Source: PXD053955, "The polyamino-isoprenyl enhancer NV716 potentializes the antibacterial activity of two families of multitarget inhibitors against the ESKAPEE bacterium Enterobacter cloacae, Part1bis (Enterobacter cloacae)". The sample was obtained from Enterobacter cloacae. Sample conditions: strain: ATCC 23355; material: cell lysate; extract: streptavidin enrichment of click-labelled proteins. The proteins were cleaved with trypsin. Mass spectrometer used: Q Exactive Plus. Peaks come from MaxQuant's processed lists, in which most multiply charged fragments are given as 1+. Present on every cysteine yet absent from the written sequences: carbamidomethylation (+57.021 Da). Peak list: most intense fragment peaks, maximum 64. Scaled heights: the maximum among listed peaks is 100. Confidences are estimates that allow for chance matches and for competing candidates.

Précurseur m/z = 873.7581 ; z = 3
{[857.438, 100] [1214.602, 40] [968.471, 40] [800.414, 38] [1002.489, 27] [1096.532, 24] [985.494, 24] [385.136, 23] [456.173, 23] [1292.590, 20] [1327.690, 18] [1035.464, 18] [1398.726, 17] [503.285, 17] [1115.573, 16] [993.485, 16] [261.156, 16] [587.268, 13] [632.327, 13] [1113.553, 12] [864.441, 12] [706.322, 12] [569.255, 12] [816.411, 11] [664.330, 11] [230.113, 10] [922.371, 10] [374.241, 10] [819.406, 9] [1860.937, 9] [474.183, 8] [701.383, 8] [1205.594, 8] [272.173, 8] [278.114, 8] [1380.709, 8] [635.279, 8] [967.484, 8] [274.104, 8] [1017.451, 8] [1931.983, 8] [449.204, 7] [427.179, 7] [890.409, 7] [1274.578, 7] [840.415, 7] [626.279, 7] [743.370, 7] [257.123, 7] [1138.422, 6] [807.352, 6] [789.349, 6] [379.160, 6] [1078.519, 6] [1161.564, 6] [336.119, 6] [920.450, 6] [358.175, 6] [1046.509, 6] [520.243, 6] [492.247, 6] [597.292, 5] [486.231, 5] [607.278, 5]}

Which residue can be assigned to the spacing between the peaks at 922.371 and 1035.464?
A difference of 113.093 is observed; it matches leucine or isoleucine (L/I), residue mass 113.084.

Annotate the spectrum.
261.156,y(2) +NK
374.241,y(3) +L
503.285,y(4) +E
632.327,y(5) +E
800.414,y(7) +PA
857.438,y(8) +G
985.494,y(9) +Q
1113.553,y(10) +Q
1214.602,y(11) +T
1327.690,y(12) +L
1398.726,y(13) +A
474.183,b(5)
587.268,b(6) +L
807.352,b(8) +GY
922.371,b(9) +D
1035.464,b(10) +L
1292.590,b(12) +WA
840.415,y(8)-NH3
967.484,y(9)-H2O
968.471,y(9)-NH3
1096.532,y(10)-NH3
1380.709,y(13)-H2O
385.136,b(4)-H2O
456.173,b(5)-H2O
569.255,b(6)-H2O
626.279,b(7)-H2O
789.349,b(8)-H2O
1017.451,b(10)-H2O
1274.578,b(12)-H2O
230.113,int(TQ)
257.123,int(QQ)
274.104,int(ASD)
336.119,int(GYD)
358.175,int(TQQ)
449.204,int(LGYD)

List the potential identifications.
EASDALGYDLWALTQQGPAEELNK, 0.99